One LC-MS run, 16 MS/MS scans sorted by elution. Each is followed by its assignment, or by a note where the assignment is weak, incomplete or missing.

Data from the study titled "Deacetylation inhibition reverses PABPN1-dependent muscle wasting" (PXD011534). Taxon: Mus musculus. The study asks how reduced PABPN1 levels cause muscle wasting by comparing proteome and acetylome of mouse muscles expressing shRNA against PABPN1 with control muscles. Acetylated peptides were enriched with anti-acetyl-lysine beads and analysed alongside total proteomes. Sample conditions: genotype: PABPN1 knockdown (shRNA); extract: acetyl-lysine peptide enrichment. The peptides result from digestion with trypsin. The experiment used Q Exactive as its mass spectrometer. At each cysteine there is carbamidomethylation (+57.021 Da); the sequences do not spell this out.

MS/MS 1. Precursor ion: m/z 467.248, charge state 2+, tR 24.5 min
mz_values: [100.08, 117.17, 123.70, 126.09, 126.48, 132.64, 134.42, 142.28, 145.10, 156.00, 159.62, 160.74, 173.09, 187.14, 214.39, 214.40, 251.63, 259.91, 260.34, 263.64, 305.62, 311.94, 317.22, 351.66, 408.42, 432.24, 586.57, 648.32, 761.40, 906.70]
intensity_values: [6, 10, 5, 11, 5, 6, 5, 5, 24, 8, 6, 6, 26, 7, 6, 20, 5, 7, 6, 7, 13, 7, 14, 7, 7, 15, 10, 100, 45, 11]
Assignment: ATLSEDKK[Acetyl]
Probability correct: 50%
Other possibilities: ATLSEDK[Acetyl]K [45%]
Too few site-determining ions to place the modification firmly.
Protein's organism: Mus musculus
Explained peaks under the best match: 126.09 (imm(K(ac)-NH3)), 145.10 (a2), 173.09 (b2), 317.22 (y2), 432.24 (y3), 648.32 (y5), 761.40 (y6)

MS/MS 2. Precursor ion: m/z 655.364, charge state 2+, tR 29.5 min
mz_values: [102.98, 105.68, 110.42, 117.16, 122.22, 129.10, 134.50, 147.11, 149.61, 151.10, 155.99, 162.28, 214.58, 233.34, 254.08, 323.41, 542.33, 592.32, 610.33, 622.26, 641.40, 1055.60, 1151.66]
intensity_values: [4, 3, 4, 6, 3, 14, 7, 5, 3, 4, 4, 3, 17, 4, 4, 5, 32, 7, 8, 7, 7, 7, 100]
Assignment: SAPGGGNKVPQK[Acetyl]K
Probability correct: 90%
Other possibilities: -
Modifications: acetylation on K12; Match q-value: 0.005; Protein's organism: Mus musculus
Explained peaks: 129.10 (y1-H2O), 147.11 (y1), 542.33 (y4), 641.40 (y5), 1151.66 (y11)

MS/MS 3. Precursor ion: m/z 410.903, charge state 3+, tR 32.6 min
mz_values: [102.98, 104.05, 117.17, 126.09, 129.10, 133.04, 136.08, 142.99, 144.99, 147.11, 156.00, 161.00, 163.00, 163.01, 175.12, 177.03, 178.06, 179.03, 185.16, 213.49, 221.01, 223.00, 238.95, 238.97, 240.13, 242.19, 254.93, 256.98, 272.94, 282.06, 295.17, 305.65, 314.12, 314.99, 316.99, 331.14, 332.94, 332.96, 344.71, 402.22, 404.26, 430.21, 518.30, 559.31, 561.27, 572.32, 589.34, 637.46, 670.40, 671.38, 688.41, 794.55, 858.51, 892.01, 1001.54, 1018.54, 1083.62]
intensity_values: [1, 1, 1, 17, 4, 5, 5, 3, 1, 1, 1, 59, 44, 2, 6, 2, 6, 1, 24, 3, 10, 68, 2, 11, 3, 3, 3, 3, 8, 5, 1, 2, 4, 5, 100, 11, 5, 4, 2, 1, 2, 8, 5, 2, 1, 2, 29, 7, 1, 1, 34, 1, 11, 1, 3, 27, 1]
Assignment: LVCK[Acetyl]VANTKR
Probability correct: 99%
Other possibilities: -
Modifications: acetylation on K4; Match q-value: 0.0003; Protein's organism: Mus musculus
Explained peaks: 126.09 (imm(K(ac)-NH3)), 133.04 (imm(C(cam))), 175.12 (y1), 185.16 (a2), 295.17 (y5^2+), 344.71 (y6^2+), 404.26 (y3), 430.21 (int VCK[Acetyl]), 518.30 (y4), 559.31 (y9^2+), 572.32 (y5-NH3), 589.34 (y5), 670.40 (y6-H2O), 671.38 (y6-NH3), 688.41 (y6), 858.51 (y7), 1018.54 (y8)

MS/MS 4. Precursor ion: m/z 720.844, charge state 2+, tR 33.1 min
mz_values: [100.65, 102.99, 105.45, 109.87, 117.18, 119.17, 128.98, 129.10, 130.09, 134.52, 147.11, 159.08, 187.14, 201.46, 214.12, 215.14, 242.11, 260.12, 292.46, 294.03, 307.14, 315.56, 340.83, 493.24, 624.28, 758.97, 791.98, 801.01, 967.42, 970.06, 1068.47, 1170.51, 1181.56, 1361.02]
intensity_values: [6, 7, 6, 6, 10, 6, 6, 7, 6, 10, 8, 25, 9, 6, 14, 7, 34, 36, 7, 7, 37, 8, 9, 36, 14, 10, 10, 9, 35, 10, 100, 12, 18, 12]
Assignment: TGTLTTNQMSVCK
Probability correct: 99%
Other possibilities: -
Modifications: only the fixed ones; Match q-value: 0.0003; Protein's organism: Mus musculus
Explained peaks: 129.10 (y1-H2O), 130.09 (y1-NH3), 147.11 (y1), 159.08 (b2), 187.14 (int TL-CO), 215.14 (int TL), 242.11 (b3-H2O), 260.12 (b3), 307.14 (y2), 493.24 (y4), 624.28 (y5), 967.42 (y8), 1068.47 (y9), 1181.56 (y10)

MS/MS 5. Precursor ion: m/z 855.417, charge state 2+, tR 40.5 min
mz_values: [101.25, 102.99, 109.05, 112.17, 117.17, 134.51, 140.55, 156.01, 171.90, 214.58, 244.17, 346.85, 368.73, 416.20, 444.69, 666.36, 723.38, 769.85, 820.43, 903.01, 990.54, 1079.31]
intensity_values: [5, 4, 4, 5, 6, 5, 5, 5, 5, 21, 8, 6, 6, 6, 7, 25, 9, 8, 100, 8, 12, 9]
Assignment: ACDPIYK[Acetyl]PGPPNNPK
Probability correct: 90%
Other possibilities: -
Modifications: acetylation on K7; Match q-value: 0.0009
Explained peaks: 244.17 (y2), 666.36 (y6), 723.38 (y7), 820.43 (y8), 990.54 (y9)

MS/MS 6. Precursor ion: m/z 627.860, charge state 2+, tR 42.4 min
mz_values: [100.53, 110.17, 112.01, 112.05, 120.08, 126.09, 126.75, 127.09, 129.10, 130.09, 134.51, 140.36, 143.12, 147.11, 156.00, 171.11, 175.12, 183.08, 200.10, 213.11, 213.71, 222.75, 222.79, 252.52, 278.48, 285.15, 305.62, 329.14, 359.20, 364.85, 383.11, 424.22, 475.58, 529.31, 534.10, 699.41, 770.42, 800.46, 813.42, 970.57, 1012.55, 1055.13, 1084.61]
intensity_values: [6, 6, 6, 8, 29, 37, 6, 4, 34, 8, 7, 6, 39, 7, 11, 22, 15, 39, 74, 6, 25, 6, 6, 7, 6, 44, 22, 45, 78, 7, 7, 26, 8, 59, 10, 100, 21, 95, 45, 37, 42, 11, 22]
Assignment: AVNK[Acetyl]TGIGLPSR
Probability correct: 99%
Other possibilities: -
Modifications: acetylation on K4; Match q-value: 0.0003; Protein's organism: Mus musculus
Explained peaks: 126.09 (imm(K(ac)-NH3)), 143.12 (a2), 171.11 (b2), 175.12 (y1), 285.15 (b3), 359.20 (y3), 529.31 (y5), 699.41 (y7), 800.46 (y8), 970.57 (y9), 1084.61 (y10)

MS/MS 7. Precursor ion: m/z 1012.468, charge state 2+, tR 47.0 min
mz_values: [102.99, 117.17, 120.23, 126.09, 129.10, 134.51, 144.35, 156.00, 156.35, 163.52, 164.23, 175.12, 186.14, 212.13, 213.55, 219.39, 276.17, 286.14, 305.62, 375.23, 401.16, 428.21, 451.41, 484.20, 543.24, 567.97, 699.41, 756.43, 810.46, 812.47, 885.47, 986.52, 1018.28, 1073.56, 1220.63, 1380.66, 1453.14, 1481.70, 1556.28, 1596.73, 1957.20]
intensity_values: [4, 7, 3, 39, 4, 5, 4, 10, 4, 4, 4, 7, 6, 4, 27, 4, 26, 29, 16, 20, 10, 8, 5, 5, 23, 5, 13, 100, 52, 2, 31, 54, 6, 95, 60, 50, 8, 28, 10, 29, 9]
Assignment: AADK[Acetyl]DTCFSTEGPNLVTR
Probability correct: 99%
Other possibilities: -
Modifications: acetylation on K4; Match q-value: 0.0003; Protein's organism: Mus musculus
Explained peaks: 126.09 (imm(K(ac)-NH3)), 175.12 (y1), 276.17 (y2), 286.14 (int DK[Acetyl]), 375.23 (y3), 401.16 (int DK[Acetyl]D), 428.21 (b4), 543.24 (b5), 699.41 (y6), 756.43 (y7), 885.47 (y8), 986.52 (y9), 1073.56 (y10), 1220.63 (y11), 1380.66 (y12), 1481.70 (y13), 1596.73 (y14)

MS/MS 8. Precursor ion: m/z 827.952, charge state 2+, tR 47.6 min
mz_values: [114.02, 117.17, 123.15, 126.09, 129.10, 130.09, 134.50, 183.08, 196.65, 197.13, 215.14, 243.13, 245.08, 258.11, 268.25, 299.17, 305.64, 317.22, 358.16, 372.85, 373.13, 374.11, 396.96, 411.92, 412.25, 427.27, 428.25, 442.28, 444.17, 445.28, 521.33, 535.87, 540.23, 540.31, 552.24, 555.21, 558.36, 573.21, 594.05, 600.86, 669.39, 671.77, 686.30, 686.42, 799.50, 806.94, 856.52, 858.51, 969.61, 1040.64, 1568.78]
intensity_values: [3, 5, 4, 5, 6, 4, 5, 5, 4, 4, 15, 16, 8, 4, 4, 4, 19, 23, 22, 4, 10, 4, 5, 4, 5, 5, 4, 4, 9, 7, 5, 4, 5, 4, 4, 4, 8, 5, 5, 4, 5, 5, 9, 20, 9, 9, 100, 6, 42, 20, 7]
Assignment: IEDEQAIGIQLQK[Acetyl]K
Probability correct: 99%
Other possibilities: -
Modifications: acetylation on K13; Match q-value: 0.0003; Protein's organism: Mus musculus
Explained peaks: 126.09 (imm(K(ac)-NH3)), 129.10 (y1-H2O), 130.09 (y1-NH3), 215.14 (a2), 243.13 (b2), 245.08 (int ED), 258.11 (int EQ), 299.17 (int QK[Acetyl]), 317.22 (y2), 358.16 (b3), 373.13 (int DEQ), 412.25 (int LQK[Acetyl]), 427.27 (y3-H2O), 428.25 (y3-NH3), 444.17 (int DEQA), 445.28 (y3), 540.31 (int QLQK[Acetyl]), 558.36 (y4), 669.39 (y5-NH3), 686.30 (b6), 686.42 (y5), 799.50 (y6), 856.52 (y7), 969.61 (y8), 1040.64 (y9)

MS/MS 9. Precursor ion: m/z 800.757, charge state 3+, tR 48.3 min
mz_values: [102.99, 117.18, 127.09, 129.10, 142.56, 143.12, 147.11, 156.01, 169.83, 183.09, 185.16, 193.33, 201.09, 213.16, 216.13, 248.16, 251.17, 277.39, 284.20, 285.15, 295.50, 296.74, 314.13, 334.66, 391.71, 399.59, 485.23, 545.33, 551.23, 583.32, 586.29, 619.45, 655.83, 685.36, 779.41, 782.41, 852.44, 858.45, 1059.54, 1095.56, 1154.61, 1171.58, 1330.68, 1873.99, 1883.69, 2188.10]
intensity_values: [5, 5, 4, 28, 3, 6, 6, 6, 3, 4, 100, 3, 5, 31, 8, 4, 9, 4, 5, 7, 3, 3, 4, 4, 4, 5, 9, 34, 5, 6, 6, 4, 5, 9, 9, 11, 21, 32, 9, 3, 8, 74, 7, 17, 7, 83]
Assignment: VIAENK[Acetyl]FGLSKPSEPSEPTVTK
Probability correct: 90%
Other possibilities: -
Modifications: acetylation on K6; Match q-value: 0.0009; Protein's organism: Mus musculus
Explained peaks: 129.10 (y1-H2O), 143.12 (imm(K(ac))), 147.11 (y1), 185.16 (a2), 201.09 (int AE), 213.16 (b2), 216.13 (int SK), 248.16 (y2), 284.20 (b3), 285.15 (int NK[Acetyl]), 314.13 (int PSE), 485.23 (int AENK[Acetyl]), 545.33 (y5), 586.29 (y11^2+), 852.44 (y16^2+), 858.45 (y8), 1171.58 (y11), 1873.99 (y17), 2188.10 (y20)

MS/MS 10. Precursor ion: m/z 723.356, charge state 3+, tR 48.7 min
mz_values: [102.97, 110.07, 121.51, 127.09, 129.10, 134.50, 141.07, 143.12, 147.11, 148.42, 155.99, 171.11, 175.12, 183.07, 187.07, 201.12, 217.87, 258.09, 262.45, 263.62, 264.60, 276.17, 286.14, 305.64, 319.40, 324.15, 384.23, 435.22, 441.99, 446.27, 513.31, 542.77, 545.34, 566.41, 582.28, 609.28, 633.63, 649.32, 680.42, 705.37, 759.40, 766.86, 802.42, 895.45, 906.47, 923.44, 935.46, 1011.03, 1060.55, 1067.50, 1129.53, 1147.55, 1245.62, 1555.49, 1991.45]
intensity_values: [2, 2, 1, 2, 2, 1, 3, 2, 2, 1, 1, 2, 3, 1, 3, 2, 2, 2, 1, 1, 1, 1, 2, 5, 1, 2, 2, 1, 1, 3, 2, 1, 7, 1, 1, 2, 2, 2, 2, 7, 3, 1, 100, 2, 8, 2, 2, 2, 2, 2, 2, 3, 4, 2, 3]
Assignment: ADLGDWHKVNTEPCVK[Acetyl]TR
Probability correct: 90%
Other possibilities: -
Modifications: acetylation on K16; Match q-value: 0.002; Protein's organism: Mus musculus
Explained peaks: 110.07 (imm(H)), 143.12 (imm(K(ac))), 171.11 (int LG), 175.12 (y1), 187.07 (b2), 258.09 (int PC), 276.17 (y2), 286.14 (int DLG), 324.15 (int WH), 446.27 (y3), 545.34 (y4), 705.37 (y5), 802.42 (y6), 895.45 (a8), 923.44 (b8), 1129.53 (y9-NH3), 1245.62 (y10)

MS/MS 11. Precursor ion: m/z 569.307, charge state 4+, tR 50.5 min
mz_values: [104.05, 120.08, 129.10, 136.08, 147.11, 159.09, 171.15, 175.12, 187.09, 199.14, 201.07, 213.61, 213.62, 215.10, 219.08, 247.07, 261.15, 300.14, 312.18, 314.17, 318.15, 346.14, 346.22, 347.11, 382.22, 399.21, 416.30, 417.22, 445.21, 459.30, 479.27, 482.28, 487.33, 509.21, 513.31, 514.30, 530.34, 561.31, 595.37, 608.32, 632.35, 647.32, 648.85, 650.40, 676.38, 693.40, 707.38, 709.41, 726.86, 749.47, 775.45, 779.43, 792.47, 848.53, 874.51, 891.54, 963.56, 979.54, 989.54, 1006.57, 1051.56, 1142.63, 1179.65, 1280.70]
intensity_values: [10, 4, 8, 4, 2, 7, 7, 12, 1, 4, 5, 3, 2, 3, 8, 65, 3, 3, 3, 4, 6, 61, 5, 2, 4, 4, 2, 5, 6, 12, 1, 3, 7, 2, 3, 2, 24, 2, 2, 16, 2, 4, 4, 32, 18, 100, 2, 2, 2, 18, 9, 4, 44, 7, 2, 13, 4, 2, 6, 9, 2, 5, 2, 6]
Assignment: GRPAPEVTWTKDNINLK[Acetyl]HR
Probability correct: 90%
Other possibilities: -
Modifications: acetylation on K17; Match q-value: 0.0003; Protein's organism: Mus musculus
Explained peaks: 159.09 (imm(W)), 175.12 (y1), 312.18 (y2), 382.22 (b4), 479.27 (b5), 482.28 (y3), 595.37 (y4), 608.32 (b6), 632.35 (y10-NH3^2+), 707.38 (b7), 709.41 (y5), 726.86 (b13^2+), 1051.56 (y8), 1179.65 (y9), 1280.70 (y10)

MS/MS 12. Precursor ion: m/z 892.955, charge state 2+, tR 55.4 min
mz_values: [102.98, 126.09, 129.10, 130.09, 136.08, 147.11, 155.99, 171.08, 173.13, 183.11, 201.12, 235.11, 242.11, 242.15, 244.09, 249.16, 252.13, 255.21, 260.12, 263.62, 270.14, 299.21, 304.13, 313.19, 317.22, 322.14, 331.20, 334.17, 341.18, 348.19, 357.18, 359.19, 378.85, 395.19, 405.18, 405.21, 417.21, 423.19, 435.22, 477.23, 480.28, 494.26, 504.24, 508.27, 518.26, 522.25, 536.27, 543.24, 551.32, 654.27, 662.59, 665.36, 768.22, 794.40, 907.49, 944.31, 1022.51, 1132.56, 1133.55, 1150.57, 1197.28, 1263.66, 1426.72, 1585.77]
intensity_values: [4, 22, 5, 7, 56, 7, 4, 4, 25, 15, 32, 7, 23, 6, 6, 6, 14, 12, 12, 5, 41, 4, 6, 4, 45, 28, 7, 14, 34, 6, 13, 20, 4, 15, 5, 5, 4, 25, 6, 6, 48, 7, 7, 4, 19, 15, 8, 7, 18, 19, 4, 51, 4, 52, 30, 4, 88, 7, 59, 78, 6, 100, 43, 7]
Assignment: VTSAYLQDIENAYK[Acetyl]K
Probability correct: 99%
Other possibilities: -
Modifications: acetylation on K14; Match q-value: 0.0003; Protein's organism: Mus musculus
Explained peaks: 126.09 (imm(K(ac)-NH3)), 129.10 (y1-H2O), 130.09 (y1-NH3), 136.08 (imm(Y)), 147.11 (y1), 173.13 (a2), 183.11 (b2-H2O), 201.12 (b2), 235.11 (int AY), 242.11 (int TSA-H2O), 242.15 (int LQ), 244.09 (int QD), 260.12 (int TSA), 270.14 (b3-H2O), 299.21 (y2-H2O), 304.13 (int SAY-H2O), 317.22 (y2), 322.14 (int SAY), 331.20 (a4), 334.17 (int YK[Acetyl]), 341.18 (b4-H2O), 348.19 (int AYL), 357.18 (int LQD), 359.19 (b4), 405.21 (int YLQ), 423.19 (int TSAY), 435.22 (int SAYL), 480.28 (y3), 494.26 (a5), 504.24 (b5-H2O), 522.25 (b5), 551.32 (y4), 665.36 (y5), 794.40 (y6), 907.49 (y7), 1022.51 (y8), 1132.56 (y9-H2O), 1133.55 (y9-NH3), 1150.57 (y9), 1263.66 (y10), 1426.72 (y11)

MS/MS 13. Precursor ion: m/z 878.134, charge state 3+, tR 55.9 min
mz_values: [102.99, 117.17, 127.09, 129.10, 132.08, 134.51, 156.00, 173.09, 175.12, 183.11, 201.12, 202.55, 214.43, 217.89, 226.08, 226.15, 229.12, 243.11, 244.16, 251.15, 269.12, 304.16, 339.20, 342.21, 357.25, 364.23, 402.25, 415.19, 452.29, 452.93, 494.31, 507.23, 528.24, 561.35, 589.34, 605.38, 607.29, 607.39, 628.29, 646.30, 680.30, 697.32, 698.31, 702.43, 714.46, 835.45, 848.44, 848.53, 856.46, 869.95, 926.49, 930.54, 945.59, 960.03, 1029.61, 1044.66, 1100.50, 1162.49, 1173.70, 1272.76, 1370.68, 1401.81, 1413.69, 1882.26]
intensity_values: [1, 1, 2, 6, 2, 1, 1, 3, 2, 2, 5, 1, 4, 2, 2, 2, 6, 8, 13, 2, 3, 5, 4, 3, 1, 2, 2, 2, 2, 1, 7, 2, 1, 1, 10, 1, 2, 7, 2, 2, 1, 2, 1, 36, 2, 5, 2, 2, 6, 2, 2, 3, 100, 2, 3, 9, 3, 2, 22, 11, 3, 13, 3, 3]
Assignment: ATNQGGSVSGTASLEVEVPAK[Acetyl]IHLPK
Probability correct: 90%
Other possibilities: -
Modifications: acetylation on K21; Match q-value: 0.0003; Protein's organism: Mus musculus
Explained peaks: 129.10 (y1-H2O), 173.09 (b2), 183.11 (int SL-H2O), 201.12 (int SL), 226.15 (y2-H2O), 229.12 (int EV), 243.11 (int NQ), 244.16 (y2), 251.15 (int IH), 269.12 (b3-H2O), 339.20 (int PAK[Acetyl]), 357.25 (y3), 364.23 (int IHL), 415.19 (b4), 452.29 (int PAK[Acetyl]I), 494.31 (y4), 589.34 (int PAK[Acetyl]IH), 607.39 (y5), 697.32 (b8-H2O), 698.31 (b8-NH3), 702.43 (int PAK[Acetyl]IHL), 848.53 (y7), 945.59 (y8), 1044.66 (y9), 1100.50 (b13-H2O), 1173.70 (y10), 1272.76 (y11), 1401.81 (y12)

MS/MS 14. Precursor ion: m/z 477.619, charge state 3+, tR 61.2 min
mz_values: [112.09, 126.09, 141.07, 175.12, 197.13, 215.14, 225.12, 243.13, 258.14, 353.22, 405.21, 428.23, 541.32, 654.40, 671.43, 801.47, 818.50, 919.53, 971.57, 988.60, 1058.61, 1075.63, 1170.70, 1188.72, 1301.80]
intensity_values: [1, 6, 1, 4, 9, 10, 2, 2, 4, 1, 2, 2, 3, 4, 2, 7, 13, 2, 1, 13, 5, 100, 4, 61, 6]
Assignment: ELISK[Acetyl]FLLNRR
Probability correct: 99%
Other possibilities: -
Modifications: acetylation on K5; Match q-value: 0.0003
Explained peaks: 112.09 (imm(R-NH3)), 126.09 (imm(K(ac)-NH3)), 175.12 (y1), 215.14 (a2), 225.12 (b2-H2O), 243.13 (b2), 258.14 (int SK[Acetyl]), 405.21 (int SK[Acetyl]F), 428.23 (y3-NH3), 541.32 (y4-NH3), 654.40 (y5-NH3), 671.43 (y5), 801.47 (y6-NH3), 818.50 (y6), 971.57 (y7-NH3), 988.60 (y7), 1058.61 (y8-NH3), 1075.63 (y8), 1170.70 (y9-H2O), 1188.72 (y9), 1301.80 (y10)

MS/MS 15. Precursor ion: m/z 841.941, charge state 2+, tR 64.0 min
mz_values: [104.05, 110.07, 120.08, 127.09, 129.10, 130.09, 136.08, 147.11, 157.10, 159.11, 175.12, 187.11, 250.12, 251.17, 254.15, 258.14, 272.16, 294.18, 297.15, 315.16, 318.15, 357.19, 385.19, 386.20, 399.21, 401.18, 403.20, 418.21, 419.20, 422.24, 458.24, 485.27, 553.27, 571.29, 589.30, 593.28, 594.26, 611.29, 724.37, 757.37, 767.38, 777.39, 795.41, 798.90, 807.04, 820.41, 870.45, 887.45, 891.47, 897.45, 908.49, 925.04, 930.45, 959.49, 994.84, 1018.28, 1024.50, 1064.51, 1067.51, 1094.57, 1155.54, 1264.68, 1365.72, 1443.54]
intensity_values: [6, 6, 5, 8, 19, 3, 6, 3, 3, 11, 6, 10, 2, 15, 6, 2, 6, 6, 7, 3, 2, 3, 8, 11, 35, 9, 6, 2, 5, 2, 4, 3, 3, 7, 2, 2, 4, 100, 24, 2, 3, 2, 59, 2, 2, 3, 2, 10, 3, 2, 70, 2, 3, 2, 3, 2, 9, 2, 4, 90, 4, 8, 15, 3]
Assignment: SVMTK[Acetyl]WLAIPDHSR
Probability correct: 90%
Other possibilities: -
Modifications: acetylation on K5; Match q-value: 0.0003; Protein's organism: Mus musculus
Explained peaks: 104.05 (imm(M)), 110.07 (imm(H)), 159.11 (a2), 175.12 (y1), 187.11 (b2), 254.15 (int TK[Acetyl]-H2O), 272.16 (int TK[Acetyl]), 318.15 (b3), 357.19 (int K[Acetyl]W), 385.19 (int MTK[Acetyl]-H2O), 399.21 (y3), 401.18 (b4-H2O), 403.20 (int MTK[Acetyl]), 419.20 (b4), 458.24 (int TK[Acetyl]W), 571.29 (b5-H2O), 589.30 (b5), 593.28 (y5-H2O), 594.26 (y5-NH3), 611.29 (y5), 724.37 (y6), 757.37 (b6-H2O), 795.41 (y7), 870.45 (b7-H2O), 891.47 (y8-NH3), 908.49 (y8), 959.49 (b8), 1094.57 (y9), 1264.68 (y10), 1365.72 (y11)

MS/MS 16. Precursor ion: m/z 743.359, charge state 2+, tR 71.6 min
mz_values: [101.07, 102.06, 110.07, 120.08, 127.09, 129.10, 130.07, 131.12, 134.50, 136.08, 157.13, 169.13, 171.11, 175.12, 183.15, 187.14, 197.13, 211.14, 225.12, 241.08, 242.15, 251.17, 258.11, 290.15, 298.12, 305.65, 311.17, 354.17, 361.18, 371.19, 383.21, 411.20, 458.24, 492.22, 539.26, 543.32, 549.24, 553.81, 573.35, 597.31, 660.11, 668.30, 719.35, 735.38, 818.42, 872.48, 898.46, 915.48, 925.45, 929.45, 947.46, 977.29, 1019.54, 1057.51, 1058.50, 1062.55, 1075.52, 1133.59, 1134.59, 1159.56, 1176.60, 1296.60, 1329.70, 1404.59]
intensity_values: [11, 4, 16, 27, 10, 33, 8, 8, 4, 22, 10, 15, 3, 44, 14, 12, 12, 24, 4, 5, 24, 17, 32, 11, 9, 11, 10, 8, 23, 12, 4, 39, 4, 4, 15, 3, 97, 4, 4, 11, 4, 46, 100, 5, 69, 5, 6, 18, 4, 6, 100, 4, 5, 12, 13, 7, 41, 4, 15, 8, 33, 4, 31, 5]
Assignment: [Gln->pyro-Glu]-QWLQEVK[Acetyl]GMADR
Probability correct: 99%
Other possibilities: -
Modifications: cyclisation to pyroglutamate on the N-terminus and acetylation on K7; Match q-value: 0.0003; Protein's organism: Mus musculus
Explained peaks: 101.07 (imm(Q)), 102.06 (imm(E)), 175.12 (y1), 242.15 (int LQ), 258.11 (int QE), 290.15 (y2), 298.12 (b2), 361.18 (y3), 371.19 (int LQE), 383.21 (a3), 411.20 (b3), 492.22 (y4), 539.26 (b4), 549.24 (y5), 668.30 (b5), 719.35 (y6), 818.42 (y7), 929.45 (y8-H2O), 947.46 (y8), 1057.51 (y9-H2O), 1058.50 (y9-NH3), 1075.52 (y9)